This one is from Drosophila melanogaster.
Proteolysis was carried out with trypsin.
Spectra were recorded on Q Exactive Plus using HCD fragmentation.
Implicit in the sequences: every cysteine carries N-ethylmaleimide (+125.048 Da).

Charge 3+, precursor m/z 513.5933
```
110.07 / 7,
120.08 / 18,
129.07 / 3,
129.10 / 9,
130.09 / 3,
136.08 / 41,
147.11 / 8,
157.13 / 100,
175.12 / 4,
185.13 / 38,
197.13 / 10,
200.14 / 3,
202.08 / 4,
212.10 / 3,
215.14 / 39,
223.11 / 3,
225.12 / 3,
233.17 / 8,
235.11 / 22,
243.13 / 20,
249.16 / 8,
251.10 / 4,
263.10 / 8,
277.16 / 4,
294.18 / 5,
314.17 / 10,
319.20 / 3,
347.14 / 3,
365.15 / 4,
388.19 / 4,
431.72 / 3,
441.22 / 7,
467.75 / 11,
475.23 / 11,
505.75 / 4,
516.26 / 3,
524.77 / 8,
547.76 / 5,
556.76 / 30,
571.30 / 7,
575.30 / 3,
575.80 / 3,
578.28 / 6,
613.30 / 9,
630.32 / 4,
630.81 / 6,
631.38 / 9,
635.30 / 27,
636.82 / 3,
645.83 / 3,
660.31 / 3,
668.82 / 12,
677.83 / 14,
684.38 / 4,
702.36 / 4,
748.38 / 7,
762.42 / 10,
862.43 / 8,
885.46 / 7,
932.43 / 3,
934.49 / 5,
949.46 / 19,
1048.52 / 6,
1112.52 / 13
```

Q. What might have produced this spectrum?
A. {"ALEIYSNIGHM(ox)FK": 0.99}

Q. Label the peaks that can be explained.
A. 157.13: a2 | 136.08: Y immonium | 215.14: internal-LE-CO | 185.13: b2 | 556.76: y9++ | 635.30: y5 | 243.13: internal-LE | 949.46: y8 | 120.08: F immonium | 677.83: y11++ | 1112.52: y9 | 668.82: y11-H2O++ | 475.23: y8++ | 314.17: b3 | 129.10: y1-H2O | 613.30: y10++ | 862.43: y7 | 147.11: y1 | 524.77: y9-CH4SO++ | 441.22: y3 | 110.07: H immonium | 885.46: y8-CH4SO | 748.38: y6 | 571.30: y5-CH4SO | 1048.52: y9-CH4SO | 578.28: y4 | 547.76: y9-H2O++ | 294.18: y2 | 365.15: internal-YSN | 202.08: internal-SN | 251.10: internal-YS | 684.38: y6-CH4SO | 277.16: y2-NH3 | 347.14: internal-YSN-H2O | 223.11: internal-YS-CO | 130.09: y1-NH3 | 645.83: y11-CH4SO++ | 431.72: y7++ | 225.12: internal-LE-H2O | 932.43: y8-NH3

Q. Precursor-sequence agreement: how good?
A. The calculated m/z equals 513.5939; accordingly, the error equals -1.2 ppm.